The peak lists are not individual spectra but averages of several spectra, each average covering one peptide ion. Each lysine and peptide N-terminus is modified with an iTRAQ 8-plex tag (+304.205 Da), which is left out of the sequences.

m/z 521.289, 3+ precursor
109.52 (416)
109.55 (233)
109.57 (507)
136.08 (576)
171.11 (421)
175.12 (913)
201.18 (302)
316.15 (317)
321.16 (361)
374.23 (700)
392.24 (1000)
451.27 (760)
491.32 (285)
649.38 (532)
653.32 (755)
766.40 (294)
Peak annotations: 175.12 y1 +R, 451.27 y3 +LY, 653.32 y5 +SD, 766.40 y6 +L, 392.24 b1 +S, 491.32 b2 +V, 649.38 b4 +TG, 321.16 y2-17, 316.15 internal LSD, 136.08 Y immonium
Suggested sequence: SVTGFLSDLYR
P(correct): 0.99
Competing matches: none found
Modified residues: only the fixed ones
Calculated mass: 1560.8455 Da
Protein match: DEAD-box ATP-dependent RNA helicase 3, chloroplastic (RH3, Q8L7S8)
Species: Arabidopsis thaliana
Order not fixed by the main ion series: T3-G4, S7-D8, L9-Y10

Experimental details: The sample was prepared from Arabidopsis thaliana. Fragmentation type: HCD.